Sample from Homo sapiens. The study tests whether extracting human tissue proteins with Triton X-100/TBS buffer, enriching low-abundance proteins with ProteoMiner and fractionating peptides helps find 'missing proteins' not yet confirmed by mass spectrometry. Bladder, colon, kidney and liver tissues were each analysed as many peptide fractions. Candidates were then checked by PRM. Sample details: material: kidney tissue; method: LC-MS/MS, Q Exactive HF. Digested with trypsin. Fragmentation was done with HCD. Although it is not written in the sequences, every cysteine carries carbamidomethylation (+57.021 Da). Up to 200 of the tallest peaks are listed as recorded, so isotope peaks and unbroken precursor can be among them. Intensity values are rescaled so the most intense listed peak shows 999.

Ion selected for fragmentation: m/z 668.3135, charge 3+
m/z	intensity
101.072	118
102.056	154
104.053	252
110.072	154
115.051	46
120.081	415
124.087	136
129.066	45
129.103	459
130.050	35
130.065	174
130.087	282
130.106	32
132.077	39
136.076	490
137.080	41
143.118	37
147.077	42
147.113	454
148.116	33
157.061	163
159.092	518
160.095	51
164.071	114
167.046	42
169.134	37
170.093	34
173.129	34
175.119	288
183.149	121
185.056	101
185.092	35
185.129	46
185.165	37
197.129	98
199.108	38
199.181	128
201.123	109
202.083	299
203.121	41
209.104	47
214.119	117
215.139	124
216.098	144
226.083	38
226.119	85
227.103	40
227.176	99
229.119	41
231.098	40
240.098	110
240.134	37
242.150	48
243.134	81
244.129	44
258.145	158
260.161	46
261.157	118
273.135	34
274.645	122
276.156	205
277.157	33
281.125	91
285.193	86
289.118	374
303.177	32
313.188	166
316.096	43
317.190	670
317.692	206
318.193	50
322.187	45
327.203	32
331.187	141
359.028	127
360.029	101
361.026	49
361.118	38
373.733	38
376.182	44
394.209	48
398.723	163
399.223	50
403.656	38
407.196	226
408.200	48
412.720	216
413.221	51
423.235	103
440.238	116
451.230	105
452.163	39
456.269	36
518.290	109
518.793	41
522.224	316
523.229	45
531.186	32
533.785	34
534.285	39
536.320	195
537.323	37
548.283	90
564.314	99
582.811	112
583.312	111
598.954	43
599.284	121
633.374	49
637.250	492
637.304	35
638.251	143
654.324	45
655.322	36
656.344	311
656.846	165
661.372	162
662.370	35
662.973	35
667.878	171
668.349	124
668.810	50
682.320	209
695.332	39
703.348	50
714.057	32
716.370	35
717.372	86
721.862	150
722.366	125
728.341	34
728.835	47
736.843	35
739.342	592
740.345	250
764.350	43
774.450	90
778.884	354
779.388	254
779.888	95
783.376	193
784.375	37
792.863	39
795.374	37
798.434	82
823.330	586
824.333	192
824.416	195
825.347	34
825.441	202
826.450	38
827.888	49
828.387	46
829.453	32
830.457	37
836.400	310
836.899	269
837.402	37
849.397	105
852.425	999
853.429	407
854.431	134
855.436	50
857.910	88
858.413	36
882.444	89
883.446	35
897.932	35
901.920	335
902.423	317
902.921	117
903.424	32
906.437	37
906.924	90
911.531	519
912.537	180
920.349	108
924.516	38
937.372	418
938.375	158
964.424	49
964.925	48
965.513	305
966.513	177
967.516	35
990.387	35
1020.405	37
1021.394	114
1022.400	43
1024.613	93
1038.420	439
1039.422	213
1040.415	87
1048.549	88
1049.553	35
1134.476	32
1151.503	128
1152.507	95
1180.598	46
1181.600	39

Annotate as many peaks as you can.
y1 (147.11) | y2 (276.16) | y3 (407.20) | y4 (522.22) | y5 (637.25) | y6 (823.33) | y7 (937.37) | y8 (1038.42) | y9 (1151.50) | b5 (682.32) | b6 (739.34) | b7 (852.43) | b8 (965.51) | b9++ (533.79) | b10 (1180.60) | y1-H2O (129.10) | y1-NH3 (130.09) | y2-H2O (258.15) | y6-NH3++ (403.66) | y7-NH3 (920.35) | y8-H2O (1020.41) | y8-NH3 (1021.39) | y9-NH3 (1134.48) | b9-H2O (1048.55) | a5 (654.32) | internal IT-H2O (197.13) | internal II-CO (199.18) | internal IT (215.14) | internal TN (216.10) | internal II (227.18) | internal IE (243.13) | internal NWDD (531.19) | imm E (102.06) | imm M (104.05) | imm H (110.07) | imm Y (136.08) | imm W (159.09) | imm Y M+1 (137.08) | y1 M+1 (148.12) | imm W M+1 (160.10) | y2 M+1 (277.16) | y3 M+1 (408.20) | y4 M+1 (523.23) | b9++ M+1 (534.29) | y5 M+1 (638.25) | a5 M+1 (655.32) | b6 M+1 (740.35) | y6 M+1 (824.33) | b7 M+1 (853.43) | b7 M+2 (854.43) | b7 M+3 (855.44) | y7 M+1 (938.38) | b8 M+1 (966.51) | b8 M+2 (967.52) | y8-NH3 M+1 (1022.40) | y8 M+1 (1039.42) | b9-H2O M+1 (1049.55) | y9 M+1 (1152.51) | b10 M+1 (1181.60)

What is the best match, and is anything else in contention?
#1 (ac)-YPIEHGIITNWDDMEK [99%]

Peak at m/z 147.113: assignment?
m/z 147.113 is y1: the last residue (K), charge 1+.

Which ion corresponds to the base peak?
Ion b7 is the peak at m/z 852.425: the first 7 residues (YPIEHGI), charge 1+.

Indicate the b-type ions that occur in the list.
b5, b6, b7, b8, b9 and b10.